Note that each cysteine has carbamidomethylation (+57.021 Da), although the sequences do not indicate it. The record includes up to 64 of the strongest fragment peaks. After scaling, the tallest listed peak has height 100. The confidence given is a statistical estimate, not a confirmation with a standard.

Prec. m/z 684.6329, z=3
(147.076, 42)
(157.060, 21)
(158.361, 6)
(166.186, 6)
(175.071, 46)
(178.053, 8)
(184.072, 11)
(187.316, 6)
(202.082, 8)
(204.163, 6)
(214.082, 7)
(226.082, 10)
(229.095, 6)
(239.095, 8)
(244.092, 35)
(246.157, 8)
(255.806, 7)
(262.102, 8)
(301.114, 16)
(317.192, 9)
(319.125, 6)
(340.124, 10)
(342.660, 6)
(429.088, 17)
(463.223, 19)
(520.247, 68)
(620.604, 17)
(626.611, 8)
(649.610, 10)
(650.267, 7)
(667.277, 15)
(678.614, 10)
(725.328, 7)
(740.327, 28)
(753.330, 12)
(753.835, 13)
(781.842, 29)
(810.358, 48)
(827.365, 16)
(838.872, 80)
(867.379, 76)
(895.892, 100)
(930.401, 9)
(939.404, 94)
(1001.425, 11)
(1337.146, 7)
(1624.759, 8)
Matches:
- SSSGGGGGGGRFSSSSGYGGGSSR | high
Elemental formula: C79H122N30O35 | Precursor mass error: +3.9 ppm | Explained intensity: 72% | Bond coverage: 12 of 23 | Protein: Keratin, type I cytoskeletal 9 (KRT9, P35527) | Position in protein: 36-59 | Observed mass: 2050.877 Da | Order taken from the database: G9-S13, G17-Y18, G20-R24
What each peak is: a2 = 147.08, b2-H2O = 157.06, b2 = 175.07, int(SGG-H2O) = 184.07, int(SGG) = 202.08, b3-H2O = 244.09, b3 = 262.10, b4-H2O = 301.11, b4 = 319.13, y5 = 463.22, y6 = 520.25, y22+++ = 626.61, prec-H2O+++ = 678.61, y8 = 740.33, y16++ = 753.33, y16++ M+1 = 753.84, y17++ = 781.84, y18++ = 810.36, y9 = 827.37, y19++ = 838.87, y20++ = 867.38, y21++ = 895.89, y22-H2O++ = 930.40, y11 = 1001.43

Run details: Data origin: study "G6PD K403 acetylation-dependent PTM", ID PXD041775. Origin (species): Homo sapiens. The sample: strain: HEK293T; material: immunoprecipitated Flag-tagged G6PD (gel band); extract: anti-Flag immunoprecipitation, in-gel tryptic digest. For digestion, trypsin was used. Recorded with HCD fragmentation (instrument: Q Exactive).